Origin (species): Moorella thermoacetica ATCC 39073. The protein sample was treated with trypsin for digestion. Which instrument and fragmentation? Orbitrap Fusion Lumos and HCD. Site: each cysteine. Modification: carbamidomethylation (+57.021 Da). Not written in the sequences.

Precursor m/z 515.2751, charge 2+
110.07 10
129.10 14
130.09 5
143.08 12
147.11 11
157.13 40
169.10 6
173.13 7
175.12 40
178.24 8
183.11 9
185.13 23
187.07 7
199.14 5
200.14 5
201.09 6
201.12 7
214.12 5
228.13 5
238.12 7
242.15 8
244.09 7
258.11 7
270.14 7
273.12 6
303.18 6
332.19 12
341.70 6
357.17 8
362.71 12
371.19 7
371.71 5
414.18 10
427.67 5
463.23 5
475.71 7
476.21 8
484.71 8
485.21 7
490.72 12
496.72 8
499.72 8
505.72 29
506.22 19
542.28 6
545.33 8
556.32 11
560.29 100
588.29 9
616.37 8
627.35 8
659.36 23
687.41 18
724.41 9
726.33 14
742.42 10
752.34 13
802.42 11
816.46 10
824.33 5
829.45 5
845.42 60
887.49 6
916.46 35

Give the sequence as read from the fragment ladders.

With a charge of 2+, the precursor at m/z 515.2751 amounts to 1028.536 Da as a neutral molecule.

y ions in order from the C-terminus, measured from water plus a proton (19.018):
y1 147.11: +128.09 = K
y3 332.19: +185.08 = a mass that would fit A + N, or G + Q
y4 463.23: +131.04 = M
y5 560.29: +97.06 = P
y6 659.36: +99.07 = V
y ion 845.42: +186.06 = a mass that would fit W, or A + D, or E + G
y ion 916.46: +71.04 = A
Taking the last y ion from MH+ leaves 113.08 = L/I

b fragments, read from the N-terminus, starting with one proton (1.007):
b2 185.13: +184.12 = a mass that would fit A + L/I
b3 242.15: +57.02 = G
b4 371.19: +129.04 = E

That gives LAGEVPM<185.08>K; these steps do not settle the rest. Each L may be isoleucine.

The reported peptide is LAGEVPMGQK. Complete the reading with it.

Gap 185.08 -> GQ (185.080)
Peptide mass: 1028.532 Da (calculated).

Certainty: high
Fragment ions:
y1-H2O 129.10
y1-NH3 130.09
y1 147.11
a2 157.13
b2 185.13
internal-GE 187.07
b3 242.15
internal-AGE 258.11
y3 332.19
internal-AGEV 357.17
b4 371.19
internal-PMGQ 414.18
y4 463.23
y5 560.29
y6 659.36
y8 845.42
y9 916.46